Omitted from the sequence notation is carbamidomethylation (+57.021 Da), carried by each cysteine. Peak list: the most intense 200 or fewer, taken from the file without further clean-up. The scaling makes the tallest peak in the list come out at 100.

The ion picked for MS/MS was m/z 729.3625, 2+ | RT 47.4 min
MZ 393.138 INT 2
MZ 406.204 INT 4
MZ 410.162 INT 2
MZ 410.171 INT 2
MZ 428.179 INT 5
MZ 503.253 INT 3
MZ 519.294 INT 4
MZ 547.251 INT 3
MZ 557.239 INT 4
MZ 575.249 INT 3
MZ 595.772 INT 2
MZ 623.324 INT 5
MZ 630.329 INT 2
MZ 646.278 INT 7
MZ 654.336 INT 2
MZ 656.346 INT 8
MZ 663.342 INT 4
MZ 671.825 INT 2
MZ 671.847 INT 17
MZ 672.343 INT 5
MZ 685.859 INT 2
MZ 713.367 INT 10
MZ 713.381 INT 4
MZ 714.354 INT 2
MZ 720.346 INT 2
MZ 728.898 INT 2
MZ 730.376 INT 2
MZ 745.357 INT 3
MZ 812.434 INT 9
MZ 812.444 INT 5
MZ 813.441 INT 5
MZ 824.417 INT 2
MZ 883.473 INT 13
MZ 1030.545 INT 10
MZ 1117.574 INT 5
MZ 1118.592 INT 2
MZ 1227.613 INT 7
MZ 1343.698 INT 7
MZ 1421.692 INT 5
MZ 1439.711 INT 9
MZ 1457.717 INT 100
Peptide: DPQSFAVGHISGSR (99%)
Molecular formula: C62H96N20O21
Monoisotopic mass: 1456.7059 Da
Precursor mass error: +3.1 ppm
Share of listed intensity explained: 80%
Backbone bonds with an ion: 10 of 13
Neutral mass: 1456.710 Da
Residues the ladder does not order: S11-R14
Peak assignments:
406.20,y4
410.17,b4-H2O
428.18,b4
519.29,y5
547.25,a5
557.24,b5-H2O
575.25,b5
623.32,y12 2+
630.33,int. PQSFAV
646.28,b6
656.35,y6
663.34,y13-NH3 2+
671.85,y13 2+
713.37,y7
720.35,parent-H2O 2+
745.36,b7
812.43,y8
813.44,y8 isotope
883.47,y9
1030.55,y10
1117.57,y11
1227.61,y12-H2O
1457.72,parent

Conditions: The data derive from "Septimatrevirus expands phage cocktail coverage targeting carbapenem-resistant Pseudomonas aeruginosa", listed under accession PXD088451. Digestion protease: trypsin. The data come from timsTOF HT.